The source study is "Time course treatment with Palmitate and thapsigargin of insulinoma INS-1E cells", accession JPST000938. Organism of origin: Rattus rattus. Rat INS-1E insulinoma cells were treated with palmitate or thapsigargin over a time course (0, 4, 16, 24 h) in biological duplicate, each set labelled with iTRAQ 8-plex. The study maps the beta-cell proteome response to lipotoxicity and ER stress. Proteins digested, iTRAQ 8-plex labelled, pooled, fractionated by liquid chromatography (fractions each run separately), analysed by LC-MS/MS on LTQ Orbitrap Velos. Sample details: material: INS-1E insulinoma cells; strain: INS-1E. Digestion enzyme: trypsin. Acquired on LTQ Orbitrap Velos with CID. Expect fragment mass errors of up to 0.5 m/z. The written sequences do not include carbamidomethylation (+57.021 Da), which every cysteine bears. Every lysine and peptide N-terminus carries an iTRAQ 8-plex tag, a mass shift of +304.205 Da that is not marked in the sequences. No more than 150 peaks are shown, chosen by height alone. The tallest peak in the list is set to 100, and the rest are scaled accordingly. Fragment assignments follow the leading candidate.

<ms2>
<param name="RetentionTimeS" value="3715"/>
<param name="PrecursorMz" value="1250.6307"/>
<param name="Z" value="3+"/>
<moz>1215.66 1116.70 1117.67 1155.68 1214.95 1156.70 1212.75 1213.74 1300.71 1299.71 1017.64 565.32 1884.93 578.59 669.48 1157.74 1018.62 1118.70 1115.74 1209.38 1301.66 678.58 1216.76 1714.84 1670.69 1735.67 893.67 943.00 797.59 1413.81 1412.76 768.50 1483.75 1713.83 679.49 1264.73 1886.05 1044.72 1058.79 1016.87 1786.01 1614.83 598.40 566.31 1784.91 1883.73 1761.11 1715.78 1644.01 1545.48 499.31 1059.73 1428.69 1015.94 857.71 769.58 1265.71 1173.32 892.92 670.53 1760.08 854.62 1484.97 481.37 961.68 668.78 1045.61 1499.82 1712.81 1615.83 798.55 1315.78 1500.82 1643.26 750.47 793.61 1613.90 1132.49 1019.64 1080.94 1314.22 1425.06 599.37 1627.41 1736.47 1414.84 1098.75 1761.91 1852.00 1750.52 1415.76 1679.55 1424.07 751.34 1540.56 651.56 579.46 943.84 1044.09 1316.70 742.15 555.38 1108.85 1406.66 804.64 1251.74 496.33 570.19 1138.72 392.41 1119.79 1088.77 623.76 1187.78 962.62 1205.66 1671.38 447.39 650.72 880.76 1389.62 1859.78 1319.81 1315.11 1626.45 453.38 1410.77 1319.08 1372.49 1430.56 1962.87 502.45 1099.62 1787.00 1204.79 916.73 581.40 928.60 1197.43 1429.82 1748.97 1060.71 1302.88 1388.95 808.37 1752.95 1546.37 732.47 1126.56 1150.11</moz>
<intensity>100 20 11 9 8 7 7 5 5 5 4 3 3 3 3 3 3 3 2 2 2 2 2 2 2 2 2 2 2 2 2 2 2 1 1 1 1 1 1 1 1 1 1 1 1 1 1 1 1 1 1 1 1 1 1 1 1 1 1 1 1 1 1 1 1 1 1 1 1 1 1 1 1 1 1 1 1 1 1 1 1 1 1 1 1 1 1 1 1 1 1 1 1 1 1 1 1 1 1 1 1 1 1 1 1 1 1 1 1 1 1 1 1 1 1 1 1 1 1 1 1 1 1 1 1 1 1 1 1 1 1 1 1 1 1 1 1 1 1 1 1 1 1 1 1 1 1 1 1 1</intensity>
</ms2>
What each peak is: b6 (1017.64), b7 (1116.70), b9 (1300.71), b20^2 (1215.66), b6+i (1018.62), b7+i (1117.67)
Likeliest peptide: SYIEGYVPSQADVAVFEAISGPPPADLCH[+15.9949]ALR
Posterior probability: 10%
Other candidates: SYIEGYVPSQADVAVFEAISGP[+15.9949]PPADLCHALR, probability 10%; SYIEGYVPSQADVAVFEAISGPP[+15.9949]PADLCHALR, probability 10%; SYIEGYVPSQADVAVFEAISGPPP[+15.9949]ADLCHALR, probability 10%
Precursor neutral mass: 3748.870 Da